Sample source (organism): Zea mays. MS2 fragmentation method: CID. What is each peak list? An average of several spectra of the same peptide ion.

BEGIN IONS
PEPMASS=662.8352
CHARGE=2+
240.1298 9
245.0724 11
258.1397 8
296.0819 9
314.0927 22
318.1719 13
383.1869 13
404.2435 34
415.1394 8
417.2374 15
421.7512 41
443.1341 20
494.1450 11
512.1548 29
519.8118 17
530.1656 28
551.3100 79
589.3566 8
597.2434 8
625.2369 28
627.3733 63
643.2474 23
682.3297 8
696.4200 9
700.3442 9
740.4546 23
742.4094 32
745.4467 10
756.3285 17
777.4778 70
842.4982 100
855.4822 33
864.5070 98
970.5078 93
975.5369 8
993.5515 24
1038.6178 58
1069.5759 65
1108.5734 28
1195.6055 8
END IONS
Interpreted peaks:
- y4, 404.2435
- y5 +F, 551.3100
- y7 +LL, 777.4778
- y8 +S, 864.5070
- y9 +E, 993.5515
- y10 +D, 1108.5734
- y11 +S, 1195.6055
- y9-H2O, 975.5369
- b3-H2O, 314.0927
- b4-H2O, 443.1341
- b5-H2O, 530.1656
- b6-H2O, 643.2474
- b7-H2O, 756.3285
- internal SAV-H2O, 240.1298
- internal SAV, 258.1397
Interpretation: ESDESLLFSAVK
ID confidence: confident, 99%
Mods: none
Molecular formula: C58H93N13O22
Monoisotopic mass: 1323.6558 Da
Intensity explained: 40%
Cleavages seen: 7 of 11